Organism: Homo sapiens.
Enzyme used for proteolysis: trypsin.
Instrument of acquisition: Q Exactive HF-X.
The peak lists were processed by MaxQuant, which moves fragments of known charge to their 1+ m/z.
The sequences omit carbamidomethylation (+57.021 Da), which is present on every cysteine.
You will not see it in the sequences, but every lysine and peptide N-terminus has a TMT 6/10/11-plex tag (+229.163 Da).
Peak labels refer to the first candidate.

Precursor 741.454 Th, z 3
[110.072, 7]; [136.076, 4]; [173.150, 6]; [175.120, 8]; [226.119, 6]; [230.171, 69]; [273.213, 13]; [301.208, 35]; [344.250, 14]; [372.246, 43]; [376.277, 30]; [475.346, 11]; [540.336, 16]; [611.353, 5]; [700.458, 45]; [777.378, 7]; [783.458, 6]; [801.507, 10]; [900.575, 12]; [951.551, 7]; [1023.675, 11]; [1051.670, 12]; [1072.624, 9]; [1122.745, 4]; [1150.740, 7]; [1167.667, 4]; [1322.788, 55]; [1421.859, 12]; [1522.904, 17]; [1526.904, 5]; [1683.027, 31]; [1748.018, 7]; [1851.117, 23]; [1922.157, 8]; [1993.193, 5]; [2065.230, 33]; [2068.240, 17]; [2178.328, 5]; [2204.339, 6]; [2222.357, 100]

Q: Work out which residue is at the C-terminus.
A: K, that is, lysine.

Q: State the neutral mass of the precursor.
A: The value is 2221.340 Da, the product of (m/z − 1.00728) and 3.

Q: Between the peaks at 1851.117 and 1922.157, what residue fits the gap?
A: The gap equals 71.040 and corresponds to alanine (A), which has a residue mass of 71.037.

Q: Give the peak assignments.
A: 226.12 is int. PQ; 230.17 is cleaved tag; 273.21 is a1; 301.21 is b1; 344.25 is a2; 372.25 is b2; 376.28 is y1; 475.35 is y2; 540.34 is b4; 700.46 is y4; 783.46 is int. PGKVGD; 801.51 is y5; 900.58 is y6; 1023.68 is a7; 1051.67 is b7; 1072.62 is y8; 1122.75 is a8; 1150.74 is b8; 1322.79 is b10; 1421.86 is b11; 1522.90 is b12; 1683.03 is y12; 1748.02 is b14; 1851.12 is y14; 1922.16 is y15; 2222.36 is p

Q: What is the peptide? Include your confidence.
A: AAPAPGKVGDVTPQVK - confident, 99%